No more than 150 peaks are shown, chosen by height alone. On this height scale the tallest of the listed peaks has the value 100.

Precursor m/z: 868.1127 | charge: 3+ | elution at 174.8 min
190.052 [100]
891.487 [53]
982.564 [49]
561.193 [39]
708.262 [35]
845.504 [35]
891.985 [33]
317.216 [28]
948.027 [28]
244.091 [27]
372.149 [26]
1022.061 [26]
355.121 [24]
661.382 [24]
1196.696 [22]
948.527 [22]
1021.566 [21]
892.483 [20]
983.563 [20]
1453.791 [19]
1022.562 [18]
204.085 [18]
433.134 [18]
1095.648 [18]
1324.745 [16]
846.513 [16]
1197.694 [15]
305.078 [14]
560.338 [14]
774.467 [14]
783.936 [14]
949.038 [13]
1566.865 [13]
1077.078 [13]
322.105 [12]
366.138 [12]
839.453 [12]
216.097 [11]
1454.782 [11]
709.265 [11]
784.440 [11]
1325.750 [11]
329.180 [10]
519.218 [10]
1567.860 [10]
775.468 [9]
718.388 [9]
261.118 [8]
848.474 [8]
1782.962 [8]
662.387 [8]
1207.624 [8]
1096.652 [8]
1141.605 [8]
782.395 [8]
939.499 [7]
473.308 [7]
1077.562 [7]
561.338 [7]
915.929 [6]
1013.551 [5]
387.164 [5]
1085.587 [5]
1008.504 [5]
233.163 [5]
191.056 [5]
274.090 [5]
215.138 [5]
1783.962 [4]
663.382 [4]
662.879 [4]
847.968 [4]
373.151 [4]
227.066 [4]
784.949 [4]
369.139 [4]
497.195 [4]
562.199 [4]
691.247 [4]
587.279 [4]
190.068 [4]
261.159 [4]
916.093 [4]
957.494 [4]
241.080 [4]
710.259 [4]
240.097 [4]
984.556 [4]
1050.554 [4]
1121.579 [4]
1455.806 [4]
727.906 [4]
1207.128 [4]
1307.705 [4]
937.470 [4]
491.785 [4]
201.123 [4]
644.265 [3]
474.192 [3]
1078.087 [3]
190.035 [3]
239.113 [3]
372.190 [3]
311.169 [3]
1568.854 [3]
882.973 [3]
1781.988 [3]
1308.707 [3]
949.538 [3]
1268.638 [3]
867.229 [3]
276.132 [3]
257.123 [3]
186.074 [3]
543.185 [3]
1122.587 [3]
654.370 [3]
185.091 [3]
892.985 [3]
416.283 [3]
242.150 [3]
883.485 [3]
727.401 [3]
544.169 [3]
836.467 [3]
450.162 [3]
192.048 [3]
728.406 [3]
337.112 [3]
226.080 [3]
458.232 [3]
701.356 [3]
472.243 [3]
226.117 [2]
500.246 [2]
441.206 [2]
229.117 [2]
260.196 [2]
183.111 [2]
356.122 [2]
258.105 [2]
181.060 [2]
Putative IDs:
1) [+42.0106]-M[+15.9949]DQQFLSQLEQTLHAITSGVGLK	0.99
PTMs: acetylation on the N-terminus and oxidation on M1 | Monoisotopic mass: 2601.3109 Da | Mass error: +2.1 ppm | Intensity explained: 80% | Bonds covered: 21 of 22 | Organism: Saccharomyces cerevisiae | Measured neutral mass: 2601.316 Da
Peak labels:
183.111: internal LS-H2O
190.052: b1
191.056: b1 iso1
201.123: internal LS
215.138: internal TL
216.097: internal SQ
233.163: internal FL-CO
240.097: internal EQ-H2O
241.080: b2-CH4SO
242.150: internal QL
244.091: internal DQ
257.123: internal QQ
258.105: internal EQ
260.196: y2
261.159: internal FL
276.132: internal QF
305.078: b2
311.169: internal LSQ-H2O
317.216: y3
329.180: internal LSQ
369.139: b3-CH4SO
372.149: internal DQQ
373.151: internal DQQ iso1
416.283: y4
433.134: b3
473.308: y5
491.785: y10++
497.195: b4-CH4SO
519.218: internal DQQF
543.185: b4-H2O
544.169: b4-NH3
560.338: y6
561.193: b4
561.338: y6 iso1
562.199: b4 iso1
644.265: b5-CH4SO
654.370: y13-NH3++
661.382: y7
662.387: y7 iso1
662.879: y13++
663.382: y13++ iso1
708.262: b5
709.265: b5 iso1
718.388: y14-H2O++
727.401: y14++
727.906: y14++ iso1
728.406: y14++ iso2
774.467: y8
775.468: y8 iso1
783.936: y15++
784.440: y15++ iso1
839.453: y16-NH3++
845.504: y9
846.513: y9 iso1
847.968: y16++
848.474: y16++ iso1
882.973: y17-NH3++
891.487: y17++
891.985: y17++ iso1
892.483: y17++ iso2
892.985: y17++ iso3
948.027: y18++
948.527: y18++ iso1
982.564: y10
983.563: y10 iso1
1021.566: y19++
1022.061: y19++ iso1
1022.562: y19++ iso2
1077.078: y20-NH3++
1085.587: y20++
1095.648: y11
1096.652: y11 iso1
1196.696: y12
1197.694: y12 iso1
1207.128: y22++
1207.624: y22++ iso1
1307.705: y13-NH3
1308.707: y13-NH3 iso1
1324.745: y13
1325.750: y13 iso1
1453.791: y14
1454.782: y14 iso1
1566.865: y15
1567.860: y15 iso1
1568.854: y15 iso2
1781.988: y17

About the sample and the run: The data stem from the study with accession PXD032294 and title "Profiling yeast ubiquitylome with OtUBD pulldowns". In terms of species, the sample is from Saccharomyces cerevisiae. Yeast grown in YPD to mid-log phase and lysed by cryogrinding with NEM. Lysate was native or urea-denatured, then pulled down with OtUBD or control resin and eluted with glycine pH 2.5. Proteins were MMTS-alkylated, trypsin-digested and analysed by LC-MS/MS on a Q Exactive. The sample: material: whole cell lysate, affinity pulldown eluate; medium: YPD; time: mid-exponential phase. Protease used: trypsin. Data were collected on Q Exactive.